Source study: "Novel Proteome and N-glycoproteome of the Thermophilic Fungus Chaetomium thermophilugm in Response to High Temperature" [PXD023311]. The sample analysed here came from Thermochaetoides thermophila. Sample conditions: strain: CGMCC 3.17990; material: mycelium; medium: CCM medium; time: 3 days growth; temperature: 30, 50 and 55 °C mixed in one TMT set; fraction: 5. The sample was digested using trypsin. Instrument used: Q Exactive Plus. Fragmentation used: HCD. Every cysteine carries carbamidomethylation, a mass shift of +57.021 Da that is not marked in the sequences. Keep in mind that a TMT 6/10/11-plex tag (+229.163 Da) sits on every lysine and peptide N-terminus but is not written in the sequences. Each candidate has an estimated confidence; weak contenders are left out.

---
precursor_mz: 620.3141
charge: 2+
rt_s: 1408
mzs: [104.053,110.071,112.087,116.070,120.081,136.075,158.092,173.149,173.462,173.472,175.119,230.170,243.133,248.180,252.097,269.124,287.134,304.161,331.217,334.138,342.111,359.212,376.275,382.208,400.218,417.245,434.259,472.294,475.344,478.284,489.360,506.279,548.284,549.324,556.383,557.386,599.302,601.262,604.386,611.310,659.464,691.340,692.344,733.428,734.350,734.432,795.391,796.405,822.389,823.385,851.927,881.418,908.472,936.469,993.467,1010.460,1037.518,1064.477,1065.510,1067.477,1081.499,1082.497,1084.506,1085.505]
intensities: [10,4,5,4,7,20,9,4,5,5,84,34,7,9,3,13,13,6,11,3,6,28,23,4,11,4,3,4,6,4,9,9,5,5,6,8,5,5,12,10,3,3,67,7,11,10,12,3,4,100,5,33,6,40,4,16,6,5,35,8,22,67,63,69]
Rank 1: EFDAMLER (99%)
Elemental formula: C51[13C]4H87N12[15N]O17S | Monoisotopic mass: 1238.6168 Da | Precursor error: -2.6 ppm | Intensity explained: 56% | Bond coverage: 6 of 7 | From protein: Uncharacterized protein (CTHT_0040850, G0SA34) | Position in protein: 402-409 | Protein's organism: Chaetomium thermophilum | Order taken from the database: D3-A4
Fragment annotation:
imm. M: 104.053
imm. R-NH3: 112.087
imm. F: 120.081
y1-NH3: 158.092
y1: 175.119
cleaved tag: 230.170
LE internal: 243.133
y2-NH3: 287.134
y2: 304.161
a1: 331.217
FDA internal: 334.138
b1: 359.212
y3-NH3: 400.218
y3: 417.245
a2: 478.284
b2: 506.279
y4: 548.284
parent-H2O++: 611.310
b4: 692.344
y6: 734.350
a5: 795.391
b5: 823.385
y7: 881.418
a6: 908.472
b6: 936.469
a7: 1037.518
b7: 1065.510